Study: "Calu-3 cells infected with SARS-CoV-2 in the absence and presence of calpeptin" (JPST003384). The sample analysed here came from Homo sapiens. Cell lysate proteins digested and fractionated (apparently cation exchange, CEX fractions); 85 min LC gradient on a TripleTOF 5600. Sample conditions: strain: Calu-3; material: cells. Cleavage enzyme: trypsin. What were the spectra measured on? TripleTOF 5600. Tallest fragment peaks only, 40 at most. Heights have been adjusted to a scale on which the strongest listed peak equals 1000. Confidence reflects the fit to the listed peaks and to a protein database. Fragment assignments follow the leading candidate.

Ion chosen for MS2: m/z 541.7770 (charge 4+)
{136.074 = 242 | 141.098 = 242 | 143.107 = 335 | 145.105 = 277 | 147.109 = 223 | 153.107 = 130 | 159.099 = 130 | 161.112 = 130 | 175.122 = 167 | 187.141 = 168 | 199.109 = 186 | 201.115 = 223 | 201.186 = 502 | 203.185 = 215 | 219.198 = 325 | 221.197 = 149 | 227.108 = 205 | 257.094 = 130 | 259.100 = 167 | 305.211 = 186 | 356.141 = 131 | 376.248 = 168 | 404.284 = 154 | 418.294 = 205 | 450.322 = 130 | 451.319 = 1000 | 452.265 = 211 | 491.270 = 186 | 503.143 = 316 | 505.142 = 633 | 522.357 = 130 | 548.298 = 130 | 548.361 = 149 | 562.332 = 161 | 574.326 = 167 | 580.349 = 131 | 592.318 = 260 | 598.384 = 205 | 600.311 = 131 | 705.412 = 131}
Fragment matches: [(451.319, "y(1) +K(+304.21)"), (598.384, "y(2) +F"), (376.248, "b(1) +(+304.21)-A"), (491.270, "b(2) +D"), (592.318, "b(3) +T"), (705.412, "b(4) +L"), (356.141, "internal PEE"), (505.142, "internal PEEC(+45.99)"), (305.211, "intact tag")]
Proposed peptide: (+304.21)-ADTLTPEEC(+45.99)QQFK(+304.21)
How sure: 99%
Mods: an iTRAQ 8-plex tag on the N-terminus, methylthio (MMTS) blocking on C9 and an iTRAQ 8-plex tag on K13 | Elemental formula: C79[13C]14H150N22[15N]2O30S2 | Calculated mass: 2163.0802 Da | Share of listed intensity explained: 32% | Backbone bonds with an ion: 6 of 12 | Species: Homo sapiens | Observed mass: 2163.079 Da | Order not shown by the fragments: T5-Q11